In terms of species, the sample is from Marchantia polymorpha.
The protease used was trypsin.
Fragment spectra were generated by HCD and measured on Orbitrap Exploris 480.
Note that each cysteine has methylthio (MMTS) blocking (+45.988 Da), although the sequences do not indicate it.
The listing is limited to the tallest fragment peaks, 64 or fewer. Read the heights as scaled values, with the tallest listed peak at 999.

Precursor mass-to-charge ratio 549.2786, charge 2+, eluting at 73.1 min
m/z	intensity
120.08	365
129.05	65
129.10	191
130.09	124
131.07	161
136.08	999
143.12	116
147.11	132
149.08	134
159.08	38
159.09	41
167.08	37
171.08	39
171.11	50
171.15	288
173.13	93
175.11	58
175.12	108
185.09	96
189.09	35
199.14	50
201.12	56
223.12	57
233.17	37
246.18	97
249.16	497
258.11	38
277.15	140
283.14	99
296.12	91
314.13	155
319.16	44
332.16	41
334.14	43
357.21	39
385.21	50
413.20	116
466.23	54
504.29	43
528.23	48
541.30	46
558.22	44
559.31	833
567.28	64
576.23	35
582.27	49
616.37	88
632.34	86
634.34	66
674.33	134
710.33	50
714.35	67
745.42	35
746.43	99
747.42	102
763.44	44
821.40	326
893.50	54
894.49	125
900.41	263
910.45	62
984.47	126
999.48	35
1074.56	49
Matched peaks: y1 = 147.11, y2 = 246.18, y5 = 559.31, y6 = 674.33, y7 = 821.40, y8 = 984.47, b2 = 277.15, y1-H2O = 129.10, y1-NH3 = 130.09, y3-H2O = 357.21, y4-NH3²⁺ = 223.12, y5-H2O = 541.30, a2 = 249.16, internal PS-H2O = 167.08, internal PS = 185.09, internal PSE-H2O = 296.12, internal PSE = 314.13, internal PSEV = 413.20, F immonium = 120.08, Y immonium = 136.08
Top hit: IYFDPSEVK
How sure: very high, 99%
Modified residues: none | Chemical formula: C52H76N10O16 | Theoretical neutral mass: 1096.5441 Da | Share of listed intensity explained: 59% | Cleavages seen: 6 of 8 | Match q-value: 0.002 | Protein: ATP-dependent 6-phosphofructokinase (PFK, A0A176VE92) | Residues: 186-194 | Taxon: Marchantia polymorpha | Residues whose order the peaks leave open: P5-E7
Likely co-fragmented peptide: VVGEFTFGDK [z=2] - b2 = 199.14, y3 = 319.16, b4 = 385.21, y4 = 466.23, y5 = 567.28, y6 = 714.35, y8 = 900.41, y9 = 999.48